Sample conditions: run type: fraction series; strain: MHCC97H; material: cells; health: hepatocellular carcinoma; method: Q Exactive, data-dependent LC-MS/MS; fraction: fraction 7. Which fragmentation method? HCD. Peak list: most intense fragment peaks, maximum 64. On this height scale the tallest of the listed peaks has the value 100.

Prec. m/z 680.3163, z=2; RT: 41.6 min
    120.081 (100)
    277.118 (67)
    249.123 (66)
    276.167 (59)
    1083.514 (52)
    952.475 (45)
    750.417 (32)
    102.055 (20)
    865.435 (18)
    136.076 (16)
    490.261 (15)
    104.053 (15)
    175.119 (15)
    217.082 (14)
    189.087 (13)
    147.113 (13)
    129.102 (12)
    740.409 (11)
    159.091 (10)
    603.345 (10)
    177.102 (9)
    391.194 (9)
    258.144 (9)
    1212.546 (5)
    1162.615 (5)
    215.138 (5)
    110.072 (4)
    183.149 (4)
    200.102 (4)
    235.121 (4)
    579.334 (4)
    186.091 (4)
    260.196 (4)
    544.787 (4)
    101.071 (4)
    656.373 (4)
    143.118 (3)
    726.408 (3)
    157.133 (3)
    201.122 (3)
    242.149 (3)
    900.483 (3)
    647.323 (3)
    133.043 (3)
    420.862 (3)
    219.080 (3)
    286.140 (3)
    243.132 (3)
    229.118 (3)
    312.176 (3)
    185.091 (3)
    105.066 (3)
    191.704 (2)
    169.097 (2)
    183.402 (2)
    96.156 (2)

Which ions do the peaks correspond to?
y1 +R (175.119) | y2 +T (276.167) | y3 +D (391.194) | y4 +V (490.261) | y5 +I (603.345) | y6 +F (750.417) | y7 +D (865.435) | y8 +S (952.475) | y9 +M (1083.514) | y10 +E (1212.546) | b2 +FE (277.118) | a2 (249.123) | int. DT-CO (189.087) | int. DT (217.082) | int. MS (219.080) | imm. E (102.055) | imm. M (104.053) | imm. F (120.081)

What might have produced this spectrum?
FEMSDFIVDTR
Match confidence: secure
Alternative assignments: none

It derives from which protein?
Filamin-B (FLNB, O75369), residues 2018 to 2028.

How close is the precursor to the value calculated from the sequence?
From the calculated m/z, 680.3161, an error of +0.3 ppm follows.